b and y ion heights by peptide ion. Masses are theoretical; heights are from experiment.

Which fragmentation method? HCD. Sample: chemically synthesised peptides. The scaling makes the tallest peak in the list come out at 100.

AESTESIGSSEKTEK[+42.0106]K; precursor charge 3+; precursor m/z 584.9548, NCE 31
147.1128	6	y1
201.0870	50	b2
288.1190	5	b3
317.2183	16	y2
446.2609	4	y3
489.7588	5	y8 2+
518.2695	27	y9 2+
547.3086	8	y4
574.8115	17	y10 2+
618.3275	44	y11 2+
675.4036	7	y5
682.8488	32	y12 2+
733.3727	23	y13 2+
776.8887	100	y14 2+
804.4462	3	y6
841.4100	7	y15 2+
891.4782	8	y7
978.5102	10	y8
1035.5317	48	y9
1148.6157	7	y10
1235.6478	8	y11
1364.6903	2	y12

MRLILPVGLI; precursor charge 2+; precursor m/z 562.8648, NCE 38
132.1019	19	y1
245.1860	9	y2
288.1489	4	b2
362.7306	12	b6 2+
401.2329	3	b3
440.7755	2	b8 2+
498.3286	4	y5
514.3170	12	b4
627.4011	50	b5
724.4539	3	b6
823.5222	12	b7
880.5437	100	b8
993.6277	9	b9

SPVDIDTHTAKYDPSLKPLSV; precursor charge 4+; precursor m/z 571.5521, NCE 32
118.0863	36	y1
185.0921	100	b2
205.1183	60	y2
284.1605	23	b3
318.2024	5	y3
399.1874	30	b4
415.2551	69	y4
420.7631	86	y8 2+
443.5542	3	b12 3+
481.8965	18	b13 3+
483.7300	3	b9 2+
512.2715	7	b5
514.2474	10	b14 3+
543.2581	4	b15 3+
543.3501	33	y5
552.9700	16	y15 3+
583.2960	4	b11 2+
591.3124	4	y16 3+
623.8557	6	y11 2+
627.2985	20	b6
629.0070	11	y17 3+
656.4341	20	y6
659.3743	8	y12 2+
664.8277	5	b12 2+
667.3494	33	y18 3+
693.6968	6	b19 3+
700.3721	21	y19 3+
709.8981	17	y13 2+
722.3412	17	b13 2+
722.7074	4	b20 3+
728.3461	4	b7
743.4662	22	y7
828.9514	8	y15 2+
840.5189	91	y8
870.9256	6	b16 2+
886.4649	13	y16 2+
943.0069	5	y17 2+
955.5459	8	y9
1000.5204	7	y18 2+
1037.4899	5	b10
1118.6093	4	y10

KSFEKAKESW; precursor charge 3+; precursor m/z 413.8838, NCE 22
205.0972	19	y1
374.7030	6	y6 2+
492.2453	6	b4
512.7585	12	y8 2+
518.2771	31	b9 2+
549.2667	6	y4
556.2745	100	y9 2+
620.3038	25	y5

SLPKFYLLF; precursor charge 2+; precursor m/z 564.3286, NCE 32
166.0863	100	y1
201.1234	24	b2
279.1703	30	y2
298.1761	1	b3
426.2711	2	b4
464.2706	11	y7 2+
555.3177	4	y4
573.3395	5	b5
702.3861	2	y5
736.4028	27	b6
830.4811	3	y6
849.4869	35	b7
927.5339	33	y7
962.5710	7	b8

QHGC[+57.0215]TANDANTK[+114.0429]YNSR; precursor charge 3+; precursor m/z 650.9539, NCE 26
175.1190	6	y1
262.1510	14	y2
266.1248	20	b2
323.1462	4	b3
376.1939	29	y3
385.1559	4	b7 2+
391.2012	12	y5 2+
441.7250	48	y6 2+
442.6694	35	b8 2+
478.1880	9	b9 2+
483.1769	3	b4
498.7465	34	y7 2+
534.2651	38	y8 2+
535.2094	8	b10 2+
539.2573	100	y4
584.2245	6	b5
585.7333	7	b11 2+
591.7785	12	y9 2+
648.8000	13	y10 2+
655.2617	13	b6
684.3185	9	y11 2+
706.8022	8	b12 2+
734.8424	12	y12 2+
769.3046	5	b7
781.3951	52	y5
788.3339	3	b13 2+
814.8577	9	y13 2+
843.3685	66	y14 2+
845.3553	2	b14 2+
882.4428	46	y6
884.3315	14	b8
911.8979	3	y15 2+
955.3687	16	b9
996.4857	49	y7
1067.5228	9	y8
1069.4116	6	b10
1170.4592	5	b11
1182.5498	6	y9
1296.5928	3	y10